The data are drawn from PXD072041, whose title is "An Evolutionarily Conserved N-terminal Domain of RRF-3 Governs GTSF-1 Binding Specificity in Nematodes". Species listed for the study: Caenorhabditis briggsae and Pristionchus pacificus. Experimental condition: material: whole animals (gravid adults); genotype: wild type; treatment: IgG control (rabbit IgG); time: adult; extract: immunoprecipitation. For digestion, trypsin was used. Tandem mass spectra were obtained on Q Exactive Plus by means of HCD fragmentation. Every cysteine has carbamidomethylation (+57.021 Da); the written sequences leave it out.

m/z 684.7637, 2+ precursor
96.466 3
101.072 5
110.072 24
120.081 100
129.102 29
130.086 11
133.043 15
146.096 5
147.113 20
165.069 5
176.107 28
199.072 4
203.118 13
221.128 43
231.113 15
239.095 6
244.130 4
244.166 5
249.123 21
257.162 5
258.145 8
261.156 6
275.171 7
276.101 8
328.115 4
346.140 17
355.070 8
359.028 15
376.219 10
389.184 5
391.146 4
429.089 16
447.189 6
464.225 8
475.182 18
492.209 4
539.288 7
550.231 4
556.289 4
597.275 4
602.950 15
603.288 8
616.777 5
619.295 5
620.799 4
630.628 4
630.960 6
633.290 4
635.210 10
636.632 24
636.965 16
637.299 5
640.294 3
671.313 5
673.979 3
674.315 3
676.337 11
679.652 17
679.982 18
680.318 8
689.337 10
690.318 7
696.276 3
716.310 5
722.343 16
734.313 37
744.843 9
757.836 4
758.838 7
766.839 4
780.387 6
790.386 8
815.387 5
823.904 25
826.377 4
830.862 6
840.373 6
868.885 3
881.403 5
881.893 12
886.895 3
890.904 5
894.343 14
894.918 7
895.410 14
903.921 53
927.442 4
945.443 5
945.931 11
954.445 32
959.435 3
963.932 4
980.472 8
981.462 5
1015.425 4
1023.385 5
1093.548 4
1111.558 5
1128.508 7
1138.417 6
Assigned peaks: 120.081 -> imm(F); 129.102 -> y1-H2O; 130.086 -> y1-NH3; 133.043 -> imm(C(cam)); 146.096 -> a1; 147.113 -> y1; 203.118 -> a2; 231.113 -> b2; 244.130 -> y2-NH3; 261.156 -> y2; 346.140 -> b3; 447.189 -> a4; 475.182 -> b4; 550.231 -> y4; 635.210 -> b5; 716.310 -> y6-H2O; 734.313 -> y6; 894.343 -> y7; 1023.385 -> y8; 1138.417 -> y9
Best hit: (+26)-FGDECPSCENK 85%
Calculated monoisotopic mass: 1367.5122 Da; Mass error: +0.5 ppm; Intensity explained: 31%; Bond coverage: 7 of 10; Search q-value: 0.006; Precursor neutral mass: 1367.513 Da